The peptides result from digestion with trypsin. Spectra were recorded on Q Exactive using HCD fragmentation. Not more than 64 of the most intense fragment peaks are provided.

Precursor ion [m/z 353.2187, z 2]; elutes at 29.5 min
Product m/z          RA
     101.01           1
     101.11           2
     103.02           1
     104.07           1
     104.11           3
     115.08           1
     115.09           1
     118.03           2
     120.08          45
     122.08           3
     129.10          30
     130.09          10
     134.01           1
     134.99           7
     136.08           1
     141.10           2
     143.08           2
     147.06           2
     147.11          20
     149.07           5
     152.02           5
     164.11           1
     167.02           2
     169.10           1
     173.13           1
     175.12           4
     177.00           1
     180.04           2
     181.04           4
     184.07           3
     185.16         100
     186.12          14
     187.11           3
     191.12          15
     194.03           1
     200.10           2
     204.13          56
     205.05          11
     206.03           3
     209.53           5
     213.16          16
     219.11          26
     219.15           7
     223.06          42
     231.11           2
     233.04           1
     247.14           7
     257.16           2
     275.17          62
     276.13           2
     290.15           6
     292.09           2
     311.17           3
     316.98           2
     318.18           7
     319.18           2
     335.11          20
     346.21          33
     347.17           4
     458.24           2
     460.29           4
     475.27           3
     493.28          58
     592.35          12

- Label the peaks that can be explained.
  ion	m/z
y1 +K	147.11
y2 +G	204.13
y3 +A	275.17
y4 +A	346.21
y5 +F	493.28
y5^2	247.14
y6 +V	592.35
b2 +LV	213.16
y1-18	129.10
y1-17	130.09
y2-18	186.12
y2-17	187.11
y3-18	257.16
a2	185.16
int AA-28	115.09
int AA	143.08
int FA-28	191.12
int AAG	200.10
int FA	219.11
int FAA	290.15
int VFA	318.18
int FAAG	347.17
immonium K	101.11
immonium F	120.08

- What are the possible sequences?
  LVFAAGK [high, 99%]

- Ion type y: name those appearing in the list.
  y1, y2, y3, y4, y5 and y6.